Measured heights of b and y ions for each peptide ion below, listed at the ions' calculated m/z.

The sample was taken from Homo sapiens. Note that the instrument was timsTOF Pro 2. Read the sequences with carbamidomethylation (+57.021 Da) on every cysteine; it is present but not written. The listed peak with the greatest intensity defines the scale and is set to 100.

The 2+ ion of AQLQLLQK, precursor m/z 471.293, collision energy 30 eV
388.255 37 y3
441.246 100 b4
501.340 68 y4
554.330 31 b5
629.398 38 y5
742.482 75 y6
870.541 43 y7

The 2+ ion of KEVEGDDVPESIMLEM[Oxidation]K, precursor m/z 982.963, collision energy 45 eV
423.191 58 y3
543.277 80 b5
667.315 77 y5
780.399 75 y6
872.400 85 b8
996.474 100 y8
1093.527 77 y9

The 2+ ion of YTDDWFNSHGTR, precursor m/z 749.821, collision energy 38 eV
333.188 81 y3
470.247 64 y4
557.279 100 y5
671.322 99 y6
818.390 86 y7
828.320 84 b6
1004.470 74 y8
1119.497 25 y9
1223.475 70 b10
1234.524 61 y10

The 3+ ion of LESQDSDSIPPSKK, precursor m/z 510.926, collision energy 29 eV
243.134 30 b2
362.240 54 y3
459.293 50 y4
556.345 86 y5
601.307 40 y11++
644.823 96 y12++
669.429 100 y6
709.344 79 y13++
756.461 64 y7
775.310 78 b7
862.342 25 b8
958.520 53 y9
1073.547 71 y10

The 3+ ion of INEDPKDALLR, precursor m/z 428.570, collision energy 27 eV
228.134 94 b2
288.203 60 y2
401.287 31 y3
406.753 69 y7++
464.267 10 y8++
472.204 28 b4
472.324 38 y4
528.788 44 y9++
569.257 52 b5
585.809 100 y10++
587.351 35 y5
715.446 36 y6
812.499 31 y7
927.526 26 y8